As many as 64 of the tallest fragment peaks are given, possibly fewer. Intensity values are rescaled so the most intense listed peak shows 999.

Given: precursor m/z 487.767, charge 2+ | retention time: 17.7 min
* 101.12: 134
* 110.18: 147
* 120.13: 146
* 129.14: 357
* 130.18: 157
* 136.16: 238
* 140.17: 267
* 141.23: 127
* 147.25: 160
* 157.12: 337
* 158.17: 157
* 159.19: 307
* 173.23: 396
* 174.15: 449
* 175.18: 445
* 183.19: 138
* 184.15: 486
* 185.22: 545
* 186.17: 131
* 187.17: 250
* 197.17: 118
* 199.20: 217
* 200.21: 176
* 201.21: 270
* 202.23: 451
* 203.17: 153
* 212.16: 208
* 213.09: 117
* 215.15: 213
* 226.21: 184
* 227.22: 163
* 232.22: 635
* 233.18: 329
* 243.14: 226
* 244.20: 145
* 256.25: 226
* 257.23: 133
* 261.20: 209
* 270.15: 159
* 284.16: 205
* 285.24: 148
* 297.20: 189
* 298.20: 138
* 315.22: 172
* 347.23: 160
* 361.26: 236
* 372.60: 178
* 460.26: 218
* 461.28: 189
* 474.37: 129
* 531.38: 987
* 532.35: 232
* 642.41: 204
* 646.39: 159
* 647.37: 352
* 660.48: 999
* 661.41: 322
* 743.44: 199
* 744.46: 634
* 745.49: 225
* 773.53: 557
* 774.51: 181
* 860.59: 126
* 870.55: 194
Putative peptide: NSLEGLSVR
Certainty: firm, 99%
Chemical formula: C40H71N13O15 | Theoretical neutral mass: 973.5193 Da | Explained intensity: 39% | Bond coverage: 7 of 8 | Species: Apis mellifera
Assignments: 157.12 = y1-H2O | 174.15 = a2 | 175.18 = y1 | 184.15 = b2-H2O | 202.23 = b2 | 256.25 = y2-H2O | 297.20 = b3-H2O | 315.22 = b3 | 361.26 = y3 | 474.37 = y4 | 531.38 = y5 | 532.35 = y5 isotope | 642.41 = y6-H2O | 660.48 = y6 | 661.41 = y6 isotope | 773.53 = y7 | 774.51 = y7 isotope | 860.59 = y8

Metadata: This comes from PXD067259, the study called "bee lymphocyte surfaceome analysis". Species: Apis mellifera. The sample: material: hemocytes; extract: cell-surface tryptic shaving peptides. Protease used: trypsin. The spectra come from Orbitrap Exploris 240, and fragmentation was by HCD. The fragment scans are low resolution (about ±0.5 m/z).